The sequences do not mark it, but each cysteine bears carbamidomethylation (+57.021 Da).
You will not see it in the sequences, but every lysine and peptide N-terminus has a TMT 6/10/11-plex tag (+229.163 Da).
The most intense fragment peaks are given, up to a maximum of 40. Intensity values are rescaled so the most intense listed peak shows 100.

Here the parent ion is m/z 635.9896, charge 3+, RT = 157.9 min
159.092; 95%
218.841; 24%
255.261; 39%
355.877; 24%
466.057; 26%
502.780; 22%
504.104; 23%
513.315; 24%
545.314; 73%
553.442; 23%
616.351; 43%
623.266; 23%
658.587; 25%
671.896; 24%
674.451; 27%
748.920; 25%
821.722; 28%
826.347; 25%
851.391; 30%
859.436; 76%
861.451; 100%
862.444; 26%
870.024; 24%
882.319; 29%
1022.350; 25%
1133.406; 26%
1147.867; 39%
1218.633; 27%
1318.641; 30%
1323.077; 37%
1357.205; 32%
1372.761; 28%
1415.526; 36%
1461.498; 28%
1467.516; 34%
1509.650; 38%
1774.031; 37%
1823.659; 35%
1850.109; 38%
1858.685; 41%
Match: SVEAQDWPEFEIAR (confidence 0.90)
Mods: only the fixed ones | Elemental formula: C83[13C]4H129N20[15N]O27 | Explained intensity: 28% | Backbone bonds with an ion: 4 of 13 | Protein: 3'(2'),5'-bisphosphate nucleotidase 1 (MGAL_10B044150, A0A8B6HIA5) | Protein positions: 198-211 | Taxon: Mytilus galloprovincialis | Observed mass: 1904.947 Da | Residues the ladder does not order: S1-E3, Q5-D6, P8-R14
Marked peaks: imm. W 159.092; b3 545.314; b4 616.351; b6 859.436; y7 861.451

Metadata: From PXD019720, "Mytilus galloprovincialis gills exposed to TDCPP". Sample source (organism): Mytilus galloprovincialis. Experimental condition: run type: fraction series; material: gills; mixed conditions: control, solvent control (acetone) and TDCPP 10 µg/L at 7 and 28 days; extract: high pH reversed-phase peptide fraction; fraction: fraction 3. Protein digestion was performed with trypsin. The peptides were measured on LTQ Orbitrap Elite.